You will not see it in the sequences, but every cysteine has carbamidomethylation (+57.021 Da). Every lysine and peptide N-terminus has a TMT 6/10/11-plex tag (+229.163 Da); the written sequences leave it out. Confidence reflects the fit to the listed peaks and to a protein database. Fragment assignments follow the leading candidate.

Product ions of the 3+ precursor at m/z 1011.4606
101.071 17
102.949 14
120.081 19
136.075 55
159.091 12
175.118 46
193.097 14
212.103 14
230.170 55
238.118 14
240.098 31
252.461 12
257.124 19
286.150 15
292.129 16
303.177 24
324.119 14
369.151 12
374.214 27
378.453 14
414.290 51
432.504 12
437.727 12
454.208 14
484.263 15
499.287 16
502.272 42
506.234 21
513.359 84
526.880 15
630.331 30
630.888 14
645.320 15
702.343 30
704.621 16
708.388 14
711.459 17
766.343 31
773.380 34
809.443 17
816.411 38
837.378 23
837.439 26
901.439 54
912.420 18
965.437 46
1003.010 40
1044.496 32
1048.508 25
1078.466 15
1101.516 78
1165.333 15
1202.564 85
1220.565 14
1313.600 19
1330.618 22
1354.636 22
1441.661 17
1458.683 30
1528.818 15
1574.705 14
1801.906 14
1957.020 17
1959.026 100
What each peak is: 1202.564: y11, 136.075: immonium Y, 230.170: cleaved tag, 901.439: b7-CH4SO, 175.118: y1, 965.437: b7, 502.272: y4, 816.411: y6, 773.380: b6-CH4SO, 766.343: b5, 630.331: y5, 702.343: b5-CH4SO, 1458.683: y13, 374.214: y3, 1048.508: b8-CH4SO, 303.177: y2, 837.378: b6, 1330.618: y12, 506.234: b2-H2O, 1313.600: y12-NH3, 257.124: internal GAQ, 120.081: immonium F, 101.071: immonium Q, 1441.661: y13-NH3, 286.150: y2-NH3, 645.320: b4-CH4SO, 484.263: y4-H2O, 159.091: immonium W
Rank 1: M(+15.99)M(+15.99)QGGAQFGGGYQQQQSGGGWQQAQR (prob. 90%)
Monoisotopic mass: 3031.3616 Da | Bonds covered: 12 of 25 | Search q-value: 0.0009 | Residues the ladder does not order: M1-G5, F8-Q13, Q16-G20

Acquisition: Enzyme: trypsin. Acquired on Orbitrap Fusion Lumos.